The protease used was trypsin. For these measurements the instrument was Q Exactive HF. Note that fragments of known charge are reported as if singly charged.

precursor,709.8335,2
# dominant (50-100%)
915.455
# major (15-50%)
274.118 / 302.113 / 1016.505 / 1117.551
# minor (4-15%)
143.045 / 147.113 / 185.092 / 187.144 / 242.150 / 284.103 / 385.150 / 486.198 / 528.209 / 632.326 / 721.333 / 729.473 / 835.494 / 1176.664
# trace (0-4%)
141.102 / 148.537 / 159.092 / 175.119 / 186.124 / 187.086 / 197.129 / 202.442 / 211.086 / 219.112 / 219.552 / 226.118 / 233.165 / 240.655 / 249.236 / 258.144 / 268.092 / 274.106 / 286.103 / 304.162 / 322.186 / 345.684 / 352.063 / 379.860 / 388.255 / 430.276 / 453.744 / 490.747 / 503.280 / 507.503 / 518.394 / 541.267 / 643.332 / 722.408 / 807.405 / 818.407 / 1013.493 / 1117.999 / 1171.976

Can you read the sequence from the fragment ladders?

The precursor at m/z 709.8335, charge 2+, has a neutral mass of 1417.652 Da.

y series, reading in from the C-terminus, initial value water plus a proton (19.018):
y1 147.113: +128.095 = K
y3 388.255: +241.142 = a gap that may be L/I + Q (this step gives no order)
y4 503.280: +115.025 = D
y5 632.326: +129.046 = E
y6 818.407: +186.081 = W
y7 915.455: +97.048 = P
y8 1016.505: +101.050 = T
y9 1117.551: +101.046 = T
Remaining mass between the last y ion and MH+: 301.11 = a gap that may be D + W (this step gives no order)

What the steps support is [301.11 Da]TTPWED[241.142 Da]K; they leave the rest open.

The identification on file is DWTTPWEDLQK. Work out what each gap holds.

- DW: calculated 301.106, observed 301.11
- LQ: calculated 241.143, observed 241.142
The peptide's calculated mass is 1417.651 Da.

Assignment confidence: very strong, 99%
Peak annotations:
m/z 147.113: y1
m/z 159.092: immonium W
m/z 242.150: LQ internal
m/z 258.144: y2-NH3
m/z 274.118: a2
m/z 284.103: b2-H2O
m/z 302.113: b2
m/z 385.150: b3-H2O
m/z 388.255: y3
m/z 486.198: b4-H2O
m/z 503.280: y4
m/z 528.209: PWED internal
m/z 632.326: y5
m/z 818.407: y6
m/z 915.455: y7
m/z 1016.505: y8
m/z 1117.551: y9